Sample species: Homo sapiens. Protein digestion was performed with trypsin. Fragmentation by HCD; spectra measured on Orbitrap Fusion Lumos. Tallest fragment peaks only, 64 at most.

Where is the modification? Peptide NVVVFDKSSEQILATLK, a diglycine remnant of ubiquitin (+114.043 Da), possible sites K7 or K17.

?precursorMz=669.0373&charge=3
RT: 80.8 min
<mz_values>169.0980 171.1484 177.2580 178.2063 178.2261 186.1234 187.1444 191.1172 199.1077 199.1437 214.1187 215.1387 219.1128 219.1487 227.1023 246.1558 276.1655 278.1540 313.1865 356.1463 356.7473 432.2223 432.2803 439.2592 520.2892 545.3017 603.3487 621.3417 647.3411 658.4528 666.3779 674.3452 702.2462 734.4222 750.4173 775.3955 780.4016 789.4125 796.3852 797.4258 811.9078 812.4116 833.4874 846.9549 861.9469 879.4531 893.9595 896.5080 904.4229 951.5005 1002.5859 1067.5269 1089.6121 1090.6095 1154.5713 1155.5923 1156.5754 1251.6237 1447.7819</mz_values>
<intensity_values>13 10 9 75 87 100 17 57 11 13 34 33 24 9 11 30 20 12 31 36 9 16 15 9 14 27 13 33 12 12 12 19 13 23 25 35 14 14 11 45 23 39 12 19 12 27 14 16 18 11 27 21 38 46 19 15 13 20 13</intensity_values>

The signal assigned to y10++ at 545.3017, y9 at 1002.5859 and y10 at 1089.6121 is compatible with K7 and not with K17. K7 is the modified position, so the peptide reads NVVVFDK[GG]SSEQILATLK.

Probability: 99%
Ions assigned:
- 432.28: y4
- 658.45: y6
- 1002.59: y9
- 1089.61: y10
- 545.30: y10++
- 666.38: y11++
- 797.43: y13++
- 846.95: y14++
- 896.51: y15++
- 214.12: b2
- 313.19: b3
- 674.35: b6
- 186.12: a2
- 1090.61: y10 13C